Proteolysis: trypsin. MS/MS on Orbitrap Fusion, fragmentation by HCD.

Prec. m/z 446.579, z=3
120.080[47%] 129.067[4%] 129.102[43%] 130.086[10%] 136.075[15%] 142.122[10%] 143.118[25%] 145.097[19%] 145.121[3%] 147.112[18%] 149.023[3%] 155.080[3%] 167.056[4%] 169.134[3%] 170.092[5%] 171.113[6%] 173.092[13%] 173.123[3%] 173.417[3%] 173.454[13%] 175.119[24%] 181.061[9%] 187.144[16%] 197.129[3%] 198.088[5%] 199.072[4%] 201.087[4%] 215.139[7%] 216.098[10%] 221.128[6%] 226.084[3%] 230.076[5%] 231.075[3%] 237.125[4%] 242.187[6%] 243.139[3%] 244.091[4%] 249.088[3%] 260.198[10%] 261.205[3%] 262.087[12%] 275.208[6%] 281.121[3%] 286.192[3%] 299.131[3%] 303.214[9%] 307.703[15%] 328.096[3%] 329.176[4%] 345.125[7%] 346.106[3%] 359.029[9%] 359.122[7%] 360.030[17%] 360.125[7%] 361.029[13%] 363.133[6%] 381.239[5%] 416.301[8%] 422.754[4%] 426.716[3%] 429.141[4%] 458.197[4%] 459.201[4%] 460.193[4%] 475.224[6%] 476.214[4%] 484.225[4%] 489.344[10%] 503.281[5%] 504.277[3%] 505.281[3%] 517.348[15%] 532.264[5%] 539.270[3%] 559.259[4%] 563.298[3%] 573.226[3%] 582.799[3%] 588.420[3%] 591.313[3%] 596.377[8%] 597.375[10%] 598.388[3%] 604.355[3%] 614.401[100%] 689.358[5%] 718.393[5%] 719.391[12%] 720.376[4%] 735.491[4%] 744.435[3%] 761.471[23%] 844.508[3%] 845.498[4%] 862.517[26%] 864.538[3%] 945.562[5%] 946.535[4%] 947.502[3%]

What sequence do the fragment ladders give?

Precursor at m/z 446.579 and 3+, hence neutral mass 1336.715 Da.

Take water plus a proton (19.018) as the start and read the y series from the C-terminus:
y1 175.119: +156.101 = R
y2 303.214: +128.095 = K
y3 416.301: +113.087 = L/I
y4 517.348: +101.047 = T
y5 614.401: +97.053 = P
y6 761.471: +147.070 = F
y7 862.517: +101.046 = T
Gap from the last y ion to MH+: 475.21 = a gap that this step does not resolve

b-ion ladder, read starting at the N-terminus, from a single proton (1.007):
b2 215.139: +214.132 = possibly L/I + T
b3 329.176: +114.037 = N
b4 476.214: +147.038 = M(+15.99)

Combined: (214.132 Da)NM[+15.9949]TFPTLKR. These steps give only the mass of each gap. Read L as L or I.

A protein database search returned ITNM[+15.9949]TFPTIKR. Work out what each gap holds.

The gap of 214.132 is IT, calculated 214.132.
Peptide mass: 1336.717 Da (calculated).

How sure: firm
Annotation: 120.080 [imm. F] | 175.119 [y1] | 187.144 [a2] | 197.129 [b2-H2O] | 198.088 [int. TN-H2O] | 215.139 [b2] | 216.098 [int. TN] | 242.187 [int. IK] | 262.087 [int. NM[+15.9949]] | 286.192 [y2-NH3] | 303.214 [y2] | 307.703 [y5++] | 329.176 [b3] | 345.125 [int. TNM[+15.9949]-H2O] | 363.133 [int. TNM[+15.9949]] | 381.239 [y6++] | 416.301 [y3] | 422.754 [y7-H2O++] | 476.214 [b4] | 505.281 [y8++] | 517.348 [y4] | 559.259 [b5-H2O] | 597.375 [y5-NH3] | 614.401 [y5] | 744.435 [y6-NH3] | 761.471 [y6] | 844.508 [y7-H2O] | 845.498 [y7-NH3] | 862.517 [y7]